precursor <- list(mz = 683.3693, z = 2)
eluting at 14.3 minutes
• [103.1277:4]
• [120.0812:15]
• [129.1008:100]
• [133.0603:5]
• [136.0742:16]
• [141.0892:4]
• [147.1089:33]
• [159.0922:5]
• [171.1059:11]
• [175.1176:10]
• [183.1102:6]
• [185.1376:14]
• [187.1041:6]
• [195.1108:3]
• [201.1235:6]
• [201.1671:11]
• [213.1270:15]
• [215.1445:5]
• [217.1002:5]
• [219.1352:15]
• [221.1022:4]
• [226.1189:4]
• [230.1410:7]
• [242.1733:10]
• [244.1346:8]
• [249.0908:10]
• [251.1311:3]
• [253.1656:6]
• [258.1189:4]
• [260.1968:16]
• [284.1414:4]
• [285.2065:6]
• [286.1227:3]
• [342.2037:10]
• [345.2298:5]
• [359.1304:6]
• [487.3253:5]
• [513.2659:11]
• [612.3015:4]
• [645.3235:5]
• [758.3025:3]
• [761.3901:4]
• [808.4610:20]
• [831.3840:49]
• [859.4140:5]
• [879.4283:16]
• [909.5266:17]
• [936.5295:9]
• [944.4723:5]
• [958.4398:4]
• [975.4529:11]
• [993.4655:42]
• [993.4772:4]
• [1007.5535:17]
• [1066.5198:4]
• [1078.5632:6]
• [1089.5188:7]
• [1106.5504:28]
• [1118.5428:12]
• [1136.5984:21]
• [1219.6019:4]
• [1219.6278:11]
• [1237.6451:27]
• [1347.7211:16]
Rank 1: KTEAQSYANILK - 99%
Mods: none | Elemental formula: C60H100N16O20 | Calculated monoisotopic mass: 1364.7300 Da | Precursor error: -4.3 ppm | Matched intensity: 47% | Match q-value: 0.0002 | Neutral mass: 1364.724 Da | Stretches of unproven order: A4-Q5, Y7-A8
Annotation:
129.1008 y1-H2O
136.0742 immonium Y
213.1270 b2-NH3
260.1968 y2
487.3253 y4
645.3235 b6
808.4610 y7
879.4283 b8
975.4529 b9-H2O
993.4655 b9
1007.5535 y9
1089.5188 b10-NH3
1106.5504 b10
1136.5984 y10
1219.6278 b11
1237.6451 y11

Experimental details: Protease for the digest: trypsin.